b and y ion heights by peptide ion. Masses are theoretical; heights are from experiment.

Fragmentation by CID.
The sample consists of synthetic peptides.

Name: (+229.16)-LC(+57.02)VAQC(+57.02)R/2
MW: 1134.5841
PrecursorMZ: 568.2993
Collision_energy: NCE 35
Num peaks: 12
175.119 100 y1
335.150 70 y2
343.254 370 b1
463.208 80 y3
503.285 509 b2
534.245 300 y4
602.353 659 b3
633.314 290 y5
673.390 819 b4
793.344 999 y6
801.449 849 b5
961.480 270 b6

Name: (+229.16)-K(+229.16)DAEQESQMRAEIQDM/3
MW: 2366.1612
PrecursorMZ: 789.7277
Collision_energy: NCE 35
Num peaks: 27
351.731 550 b2 2+
387.250 50 b3 2+
451.771 200 b4 2+
515.800 50 b5 2+
580.322 400 b6 2+
587.428 200 b1
623.838 200 b7 2+
687.867 150 b8 2+
702.455 250 b2
706.308 150 y6
733.324 250 y12 2+
753.387 200 b9 2+
773.492 400 b3
831.438 150 b10 2+
862.409 50 y7
866.956 350 b11 2+
902.535 100 b4
931.478 999 b12 2+
988.020 600 b13 2+
993.449 100 y8
1030.593 100 b5
1052.049 650 b14 2+
1109.562 350 b15 2+
1121.508 50 y9
1159.636 50 b6
1208.540 100 y10
1665.721 100 y14

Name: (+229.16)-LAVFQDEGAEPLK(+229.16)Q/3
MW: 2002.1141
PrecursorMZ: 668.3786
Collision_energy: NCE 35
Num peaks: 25
343.254 20 b1
357.739 500 y4 2+
414.291 30 b2
422.260 60 y5 2+
457.779 10 y6 2+
486.290 40 y7 2+
504.334 150 y2
513.360 180 b3
550.811 20 y8 2+
608.325 30 y9 2+
617.418 70 y3
660.428 50 b4
714.471 999 y4
788.487 150 b5
795.422 10 y12 2+
830.941 20 y13 2+
843.514 110 y5
903.514 40 b6
914.551 20 y6
929.030 190 b13 2+
971.572 20 y7
1032.556 130 b7
1089.578 90 b8
1160.615 60 b9
1289.657 170 b10

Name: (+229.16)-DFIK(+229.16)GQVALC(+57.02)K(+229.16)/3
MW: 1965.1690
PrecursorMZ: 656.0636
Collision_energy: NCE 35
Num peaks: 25
345.197 218 b1
376.276 172 y1
474.281 23 y6 2+
481.807 126 b4 2+
492.266 69 b2
510.318 80 b5 2+
536.306 241 y2
574.347 735 b6 2+
605.350 115 b3
623.882 999 b7 2+
649.390 138 y3
659.400 149 b8 2+
681.421 138 y8 2+
715.942 276 b9 2+
720.428 333 y4
737.963 92 y9 2+
795.958 92 b10 2+
811.497 368 y10 2+
819.496 126 y5
947.555 11 y6
962.608 11 b4
1004.576 69 y7
1147.688 11 b6
1246.756 11 b7
1317.793 23 b8

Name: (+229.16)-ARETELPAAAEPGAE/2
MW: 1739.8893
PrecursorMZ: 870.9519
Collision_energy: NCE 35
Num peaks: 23
276.119 10 y3
373.172 450 y4
457.308 20 b2
502.214 30 y5
513.793 30 b7 2+
549.311 90 b8 2+
584.830 220 b9 2+
586.351 100 b3
620.348 280 b10 2+
644.289 20 y7
684.870 999 b11 2+
687.399 30 b4
733.396 110 b12 2+
797.425 390 b14 2+
812.378 120 y9
816.441 140 b5
925.463 20 y10
929.525 230 b6
1026.578 10 b7
1097.615 50 b8
1168.652 70 b9
1239.689 100 b10
1368.732 260 b11

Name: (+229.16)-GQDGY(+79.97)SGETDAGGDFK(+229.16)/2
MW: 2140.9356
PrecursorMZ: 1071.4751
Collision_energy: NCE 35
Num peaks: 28
376.276 80 y1
415.250 70 b2
523.344 759 y2
530.277 769 b3
587.299 20 b4
638.371 30 y3
695.393 70 y4
752.414 140 y5
806.840 30 y13 2+
823.451 999 y6
830.328 60 b5
917.360 40 b6
938.478 100 y7
974.382 40 b7
1039.526 659 y8
1103.424 120 b8
1168.568 30 y9
1204.472 20 b9
1225.590 90 y10
1312.622 80 y11
1319.499 759 b10
1390.536 90 b11
1447.558 40 b12
1504.579 30 b13
1612.673 490 y13
1619.606 390 b14
1727.700 30 y14
1766.674 50 b15

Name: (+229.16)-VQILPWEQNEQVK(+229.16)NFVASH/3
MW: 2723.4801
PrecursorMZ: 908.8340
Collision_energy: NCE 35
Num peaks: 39
314.146 68 y3
413.214 91 y4
457.297 23 b2
516.295 45 y7 2+
560.283 45 y5
565.830 23 y8 2+
570.381 522 b3
629.859 45 y9 2+
674.326 114 y6
683.465 999 b4
694.380 23 y10 2+
751.402 79 y11 2+
780.518 68 b5
815.431 102 y12 2+
879.952 91 y13 2+
966.597 125 b6
972.992 11 y14 2+
1021.518 409 y15 2+
1026.088 443 b13 2+
1031.583 216 y7
1078.060 57 y16 2+
1083.110 307 b14 2+
1095.640 238 b7
1130.652 91 y8
1134.602 91 y17 2+
1156.644 545 b15 2+
1198.632 45 y18 2+
1206.178 942 b16 2+
1223.699 125 b8
1241.697 919 b17 2+
1258.711 57 y9
1285.213 545 b18 2+
1337.741 45 b9
1387.753 34 y10
1466.784 57 b10
1501.796 23 y11
1594.843 34 b11
1629.855 34 y12
1693.911 34 b12